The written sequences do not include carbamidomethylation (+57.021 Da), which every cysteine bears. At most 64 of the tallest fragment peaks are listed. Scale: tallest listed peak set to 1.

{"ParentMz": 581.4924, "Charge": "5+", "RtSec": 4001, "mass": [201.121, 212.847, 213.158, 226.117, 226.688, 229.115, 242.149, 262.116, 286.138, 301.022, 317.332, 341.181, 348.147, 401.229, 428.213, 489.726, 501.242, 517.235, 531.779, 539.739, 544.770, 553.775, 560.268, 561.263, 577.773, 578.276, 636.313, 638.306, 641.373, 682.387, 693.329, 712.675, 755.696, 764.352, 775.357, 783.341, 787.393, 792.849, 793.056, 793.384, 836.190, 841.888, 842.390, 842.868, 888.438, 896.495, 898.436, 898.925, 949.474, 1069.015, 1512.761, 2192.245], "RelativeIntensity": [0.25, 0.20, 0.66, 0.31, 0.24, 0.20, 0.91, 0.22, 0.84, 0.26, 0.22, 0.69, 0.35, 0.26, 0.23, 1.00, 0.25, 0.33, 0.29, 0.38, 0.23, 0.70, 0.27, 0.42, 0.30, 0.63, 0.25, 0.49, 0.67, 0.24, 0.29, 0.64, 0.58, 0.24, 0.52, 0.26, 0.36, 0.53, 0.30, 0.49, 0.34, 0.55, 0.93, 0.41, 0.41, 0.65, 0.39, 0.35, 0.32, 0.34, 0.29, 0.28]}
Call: ADVAAVLGAPDKIVEANDHEIHHYYR
Match probability: 90%
Chemical formula: C129H195N37O40; Monoisotopic mass: 2902.4362 Da; Precursor error: -3.6 ppm; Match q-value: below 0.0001; Source protein: Outer membrane protein assembly factor BamE domain-containing protein (NITMOv2_0246, A0A0K2G6X8); Position in protein: 47-72; Precursor neutral mass: 2902.426 Da; Residues the ladder does not order: A1-V3, L7-A9, P10-K12, V14-D18, H19-E20, Y24-R26
Peak identities: 501.242 -> y3, 638.306 -> y4, 775.357 -> y5, 888.438 -> y6, 577.773 -> y8(2+), 841.888 -> y13(2+), 898.436 -> y14(2+), 712.675 -> y17(3+), 793.056 -> y20(3+), 286.138 -> b3, 428.213 -> b5, 783.341 -> y12-H2O(2+), 226.117 -> internal GAP, 242.149 -> internal VAA, 341.181 -> internal PDK, 793.384 -> y20(3+) M+1, 842.390 -> y13(2+) M+1

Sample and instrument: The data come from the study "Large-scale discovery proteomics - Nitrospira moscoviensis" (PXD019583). Source organism: Nitrospira moscoviensis. Recorded for this sample: run type: fraction series; strain: M-1; genome: NZ_CP011801.1; material: cells; medium: NOB mineral salts medium with nitrite; setting: membrane bioreactor, steady state; extract: soluble protein fraction, high pH reversed-phase fractionated; fraction: high pH fraction 8. Digestion was done with trypsin. Instrument: Q Exactive.